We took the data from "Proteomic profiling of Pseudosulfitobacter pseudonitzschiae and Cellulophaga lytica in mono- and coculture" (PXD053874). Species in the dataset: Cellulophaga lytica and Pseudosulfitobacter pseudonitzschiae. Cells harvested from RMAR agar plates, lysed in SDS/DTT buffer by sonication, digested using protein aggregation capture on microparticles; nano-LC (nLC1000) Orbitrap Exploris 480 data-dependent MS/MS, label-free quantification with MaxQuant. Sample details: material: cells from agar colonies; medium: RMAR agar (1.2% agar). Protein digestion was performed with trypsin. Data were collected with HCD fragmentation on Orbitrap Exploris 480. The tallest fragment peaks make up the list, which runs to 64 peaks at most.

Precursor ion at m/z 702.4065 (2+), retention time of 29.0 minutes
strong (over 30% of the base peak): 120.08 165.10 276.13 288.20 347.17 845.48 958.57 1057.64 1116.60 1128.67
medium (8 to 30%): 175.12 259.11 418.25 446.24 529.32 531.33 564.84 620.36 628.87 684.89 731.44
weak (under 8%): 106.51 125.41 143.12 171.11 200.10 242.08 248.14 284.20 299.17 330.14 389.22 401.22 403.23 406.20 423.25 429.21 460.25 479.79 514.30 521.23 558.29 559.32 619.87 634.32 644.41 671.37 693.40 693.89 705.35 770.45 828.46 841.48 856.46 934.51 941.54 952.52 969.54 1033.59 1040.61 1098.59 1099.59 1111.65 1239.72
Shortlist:
1) FQAVINSLKDIR	secure, 99%
Mods: none | Theoretical neutral mass: 1402.7932 Da | Share of listed intensity explained: 89% | Protein match: Uncharacterized protein (Celly_2575, F0RIP8) | Residues: 38-49 | Organism: Cellulophaga lytica | Measured neutral mass: 1402.798 Da | Residues the ladder does not order: none
Annotated peaks: imm F 120.08, int. AV-CO 143.12, int. AV 171.11, y1+ 175.12, int. QA 200.10, a2+ 248.14, b2-NH3+ 259.11, b2+ 276.13, int. AVI 284.20, y2+ 288.20, int. QAV 299.17, b3-NH3+ 330.14, b3+ 347.17, y3+ 403.23, a4+ 418.25, y7++ 423.25, b4-NH3+ 429.21, b4+ 446.24, y8++ 479.79, y4-NH3+ 514.30, y9++ 529.32, y4+ 531.33, b5+ 559.32, y10++ 564.84, y11-H2O++ 619.87, y11-NH3++ 620.36, y11++ 628.87, y5+ 644.41, prec-H2O++ 693.40, prec-NH3++ 693.89, y6+ 731.44, y7-NH3+ 828.46, y7+ 845.48, b8-NH3+ 856.46, y8-NH3+ 941.54, y8+ 958.57, y9-NH3+ 1040.61, y9+ 1057.64, b10-H2O+ 1098.59, b10-NH3+ 1099.59, y10-NH3+ 1111.65, b10+ 1116.60, y10+ 1128.67, y11-NH3+ 1239.72